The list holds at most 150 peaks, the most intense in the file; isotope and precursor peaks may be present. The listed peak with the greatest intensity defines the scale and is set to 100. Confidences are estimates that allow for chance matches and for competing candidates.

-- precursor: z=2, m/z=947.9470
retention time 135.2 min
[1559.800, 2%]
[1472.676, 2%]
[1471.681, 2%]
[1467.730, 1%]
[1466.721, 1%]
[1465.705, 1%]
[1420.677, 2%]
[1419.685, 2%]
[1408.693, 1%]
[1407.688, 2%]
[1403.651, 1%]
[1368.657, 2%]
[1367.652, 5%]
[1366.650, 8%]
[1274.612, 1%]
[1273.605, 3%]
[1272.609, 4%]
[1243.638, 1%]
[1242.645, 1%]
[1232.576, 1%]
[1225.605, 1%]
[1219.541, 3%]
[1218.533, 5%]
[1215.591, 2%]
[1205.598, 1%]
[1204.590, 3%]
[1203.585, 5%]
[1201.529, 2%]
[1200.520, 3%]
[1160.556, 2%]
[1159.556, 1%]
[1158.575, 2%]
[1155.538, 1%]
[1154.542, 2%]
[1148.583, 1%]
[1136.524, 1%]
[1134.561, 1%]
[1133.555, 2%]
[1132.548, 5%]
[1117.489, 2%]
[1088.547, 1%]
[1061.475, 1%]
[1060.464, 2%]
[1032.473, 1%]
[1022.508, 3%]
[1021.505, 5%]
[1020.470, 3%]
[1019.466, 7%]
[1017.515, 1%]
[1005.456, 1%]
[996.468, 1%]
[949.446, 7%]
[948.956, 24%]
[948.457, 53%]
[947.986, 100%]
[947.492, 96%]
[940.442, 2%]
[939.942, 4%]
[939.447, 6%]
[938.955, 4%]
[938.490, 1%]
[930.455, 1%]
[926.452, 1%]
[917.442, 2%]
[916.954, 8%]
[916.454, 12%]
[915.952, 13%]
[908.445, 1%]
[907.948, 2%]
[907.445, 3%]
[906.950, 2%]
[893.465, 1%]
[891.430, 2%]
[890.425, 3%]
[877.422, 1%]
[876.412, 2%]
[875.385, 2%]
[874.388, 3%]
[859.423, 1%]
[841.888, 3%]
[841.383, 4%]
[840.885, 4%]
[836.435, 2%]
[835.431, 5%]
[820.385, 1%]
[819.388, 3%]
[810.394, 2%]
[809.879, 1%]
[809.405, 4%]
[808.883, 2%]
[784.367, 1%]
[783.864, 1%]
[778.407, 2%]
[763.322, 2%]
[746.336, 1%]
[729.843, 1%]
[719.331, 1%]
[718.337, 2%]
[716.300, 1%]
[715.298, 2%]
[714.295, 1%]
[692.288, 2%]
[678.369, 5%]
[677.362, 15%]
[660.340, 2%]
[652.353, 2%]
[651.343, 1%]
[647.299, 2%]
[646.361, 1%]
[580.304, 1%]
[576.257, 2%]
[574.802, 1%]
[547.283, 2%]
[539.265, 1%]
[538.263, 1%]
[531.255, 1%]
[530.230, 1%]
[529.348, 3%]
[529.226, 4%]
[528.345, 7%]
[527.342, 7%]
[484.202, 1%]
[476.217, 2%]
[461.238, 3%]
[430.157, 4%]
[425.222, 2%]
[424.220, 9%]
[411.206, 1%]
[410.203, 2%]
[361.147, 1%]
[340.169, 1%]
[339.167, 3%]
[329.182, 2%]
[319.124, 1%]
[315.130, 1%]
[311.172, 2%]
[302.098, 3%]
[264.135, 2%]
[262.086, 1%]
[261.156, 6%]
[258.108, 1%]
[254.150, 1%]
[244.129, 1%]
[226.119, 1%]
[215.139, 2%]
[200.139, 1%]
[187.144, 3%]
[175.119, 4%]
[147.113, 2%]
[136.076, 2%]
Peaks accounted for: 136.076 -> Imm-Y, 147.113 -> y1, 187.144 -> a2, 215.139 -> b2, 244.129 -> y2-17, 254.150 -> int. PGV, 261.156 -> y2, 311.172 -> b3-18, 329.182 -> b3, 424.220 -> y3, 425.222 -> y3 iso1, 476.217 -> b4, 531.255 -> int. PGVYN, 580.304 -> y5, 660.340 -> y6-17, 677.362 -> y6, 678.369 -> y6 iso1, 778.407 -> y7, 783.864 -> y14^2, 784.367 -> y14^2 iso1, 808.883 -> y15-64^2, 810.394 -> b8-64, 835.431 -> y8, 836.435 -> y8 iso1, 840.885 -> y15^2, 841.383 -> y15^2 iso1, 841.888 -> y15^2 iso2, 874.388 -> b8, 875.385 -> b8 iso1, 915.952 -> precursor-64^2, 916.454 -> precursor-64^2 iso1, 916.954 -> precursor-64^2 iso2, 938.955 -> precursor-18^2, 939.447 -> precursor-17^2, 939.942 -> precursor-17^2 iso1, 940.442 -> precursor-17^2 iso2, 996.468 -> b9-64, 1021.505 -> y9, 1022.508 -> y9 iso1, 1032.473 -> a9, 1060.464 -> b9, 1061.475 -> b9 iso1, 1117.489 -> b10, 1154.542 -> b11-64, 1155.538 -> b11-64 iso1, 1158.575 -> y10, 1200.520 -> b11-18, 1201.529 -> b11-18 iso1, 1215.591 -> y11, 1218.533 -> b11, 1219.541 -> b11 iso1, 1272.609 -> y12, 1273.605 -> y12 iso1, 1274.612 -> y12 iso2, 1407.688 -> b14-64, 1408.693 -> b14-64 iso1, 1419.685 -> y13, 1420.677 -> y13 iso1, 1471.681 -> b14, 1472.676 -> b14 iso1
Best candidate: TLNM[Oxidation]FGGHWGTPGVYNK
Confidence: firm, 99%
Modifications: oxidation on M4 | Chemical formula: C86H123N23O24S | Calculated monoisotopic mass: 1893.8832 Da | Bonds covered: 14 of 16 | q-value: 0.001 | Measured neutral mass: 1893.879 Da | Order not fixed by the main ion series: T1-L2, G13-V14

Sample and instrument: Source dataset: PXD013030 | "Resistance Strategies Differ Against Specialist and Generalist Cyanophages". Digestion was done with trypsin. For these measurements the instrument was Q Exactive and fragmentation was done by HCD.